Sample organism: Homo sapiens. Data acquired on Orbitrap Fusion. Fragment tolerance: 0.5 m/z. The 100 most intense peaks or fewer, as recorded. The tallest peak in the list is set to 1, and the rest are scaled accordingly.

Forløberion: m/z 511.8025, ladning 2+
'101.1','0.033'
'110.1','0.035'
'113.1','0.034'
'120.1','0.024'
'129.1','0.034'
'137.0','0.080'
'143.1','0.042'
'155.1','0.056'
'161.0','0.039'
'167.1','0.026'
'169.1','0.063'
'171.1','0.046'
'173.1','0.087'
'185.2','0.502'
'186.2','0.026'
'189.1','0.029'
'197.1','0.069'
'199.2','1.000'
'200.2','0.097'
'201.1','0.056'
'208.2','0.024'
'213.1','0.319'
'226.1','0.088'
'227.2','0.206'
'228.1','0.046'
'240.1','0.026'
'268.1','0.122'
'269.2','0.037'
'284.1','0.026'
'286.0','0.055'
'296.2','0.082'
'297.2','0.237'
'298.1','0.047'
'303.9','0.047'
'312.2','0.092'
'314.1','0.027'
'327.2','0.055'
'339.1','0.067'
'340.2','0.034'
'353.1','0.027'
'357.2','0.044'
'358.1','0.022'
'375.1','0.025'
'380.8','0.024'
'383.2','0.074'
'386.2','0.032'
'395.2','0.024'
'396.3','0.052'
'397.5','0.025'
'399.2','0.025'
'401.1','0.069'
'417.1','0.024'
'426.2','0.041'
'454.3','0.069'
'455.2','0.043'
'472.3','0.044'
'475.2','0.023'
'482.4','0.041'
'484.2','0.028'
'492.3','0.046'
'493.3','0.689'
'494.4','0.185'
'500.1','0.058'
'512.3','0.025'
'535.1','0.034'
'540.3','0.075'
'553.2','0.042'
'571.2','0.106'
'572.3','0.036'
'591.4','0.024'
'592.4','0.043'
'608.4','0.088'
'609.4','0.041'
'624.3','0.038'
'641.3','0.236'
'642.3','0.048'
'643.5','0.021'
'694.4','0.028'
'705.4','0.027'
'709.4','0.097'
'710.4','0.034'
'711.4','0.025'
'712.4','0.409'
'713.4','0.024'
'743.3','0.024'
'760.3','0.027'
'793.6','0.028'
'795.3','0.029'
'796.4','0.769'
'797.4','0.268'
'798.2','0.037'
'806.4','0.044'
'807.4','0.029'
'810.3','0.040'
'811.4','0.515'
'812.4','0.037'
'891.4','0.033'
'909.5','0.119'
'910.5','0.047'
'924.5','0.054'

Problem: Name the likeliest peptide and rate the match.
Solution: LLSTDPVAAK[Label:13C(6)15N(2)]
Probability: 99%

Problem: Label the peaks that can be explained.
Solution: 137.0 is y1-H2O, 155.1 is y1, 199.2 is a2, 226.1 is y2, 227.2 is b2, 296.2 is b3-H2O, 297.2 is y3, 314.1 is b3, 396.3 is y4, 493.3 is y5, 494.4 is y5 13C, 608.4 is y6, 709.4 is y7, 710.4 is y7 13C, 796.4 is y8, 909.5 is y9, 910.5 is y9 13C

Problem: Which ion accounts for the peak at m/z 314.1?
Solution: Assignment for m/z 314.1: b3, i.e. the first 3 residues (LLS), charge 1+.

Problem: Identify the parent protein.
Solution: AP-1 complex subunit beta-1 (AP1B1, Q10567), residues 529 to 538.

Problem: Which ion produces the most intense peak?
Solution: It is a2 at m/z 199.2: the first 2 residues (LL), charge 1+, minus CO.